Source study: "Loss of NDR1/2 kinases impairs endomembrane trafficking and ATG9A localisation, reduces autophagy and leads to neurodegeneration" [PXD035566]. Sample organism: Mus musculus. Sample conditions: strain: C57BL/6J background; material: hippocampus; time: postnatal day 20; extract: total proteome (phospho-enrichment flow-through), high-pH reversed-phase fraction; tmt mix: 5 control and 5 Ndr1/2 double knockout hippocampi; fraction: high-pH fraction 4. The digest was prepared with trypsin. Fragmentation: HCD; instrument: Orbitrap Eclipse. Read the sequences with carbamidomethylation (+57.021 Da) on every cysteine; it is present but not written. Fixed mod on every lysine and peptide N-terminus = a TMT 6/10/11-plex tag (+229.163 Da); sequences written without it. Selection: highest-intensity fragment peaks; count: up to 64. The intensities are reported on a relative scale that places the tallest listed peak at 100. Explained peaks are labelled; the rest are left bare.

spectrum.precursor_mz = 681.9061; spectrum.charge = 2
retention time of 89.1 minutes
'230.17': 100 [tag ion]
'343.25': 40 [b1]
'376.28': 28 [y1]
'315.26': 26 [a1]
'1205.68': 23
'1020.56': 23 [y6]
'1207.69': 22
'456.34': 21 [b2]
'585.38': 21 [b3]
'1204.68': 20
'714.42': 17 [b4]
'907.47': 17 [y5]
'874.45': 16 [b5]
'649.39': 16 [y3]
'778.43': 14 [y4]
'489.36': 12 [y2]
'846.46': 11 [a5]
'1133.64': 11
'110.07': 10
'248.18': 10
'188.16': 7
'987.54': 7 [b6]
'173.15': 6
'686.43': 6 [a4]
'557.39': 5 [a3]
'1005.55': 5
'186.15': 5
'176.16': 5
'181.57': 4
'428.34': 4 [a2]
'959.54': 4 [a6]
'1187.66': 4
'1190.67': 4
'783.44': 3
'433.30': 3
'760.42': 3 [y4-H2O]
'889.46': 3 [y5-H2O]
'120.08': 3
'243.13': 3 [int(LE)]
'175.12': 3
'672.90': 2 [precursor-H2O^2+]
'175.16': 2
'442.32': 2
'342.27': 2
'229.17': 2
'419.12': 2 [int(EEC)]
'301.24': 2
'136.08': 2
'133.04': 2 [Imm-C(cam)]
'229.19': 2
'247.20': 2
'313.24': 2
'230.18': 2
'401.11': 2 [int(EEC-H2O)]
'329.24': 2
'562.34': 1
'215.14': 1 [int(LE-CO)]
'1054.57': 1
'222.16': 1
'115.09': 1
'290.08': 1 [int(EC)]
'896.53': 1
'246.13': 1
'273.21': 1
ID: LLEECLK (99%)
Elemental formula: C55[13C]8H109N11[15N]2O17S; Precursor mass error: -1.3 ppm; Intensity explained: 70%; Protein: NACHT and WD repeat domain-containing protein 2 (Nwd2, Q6P5U7); Taxon: Mus musculus; Order taken from the database: none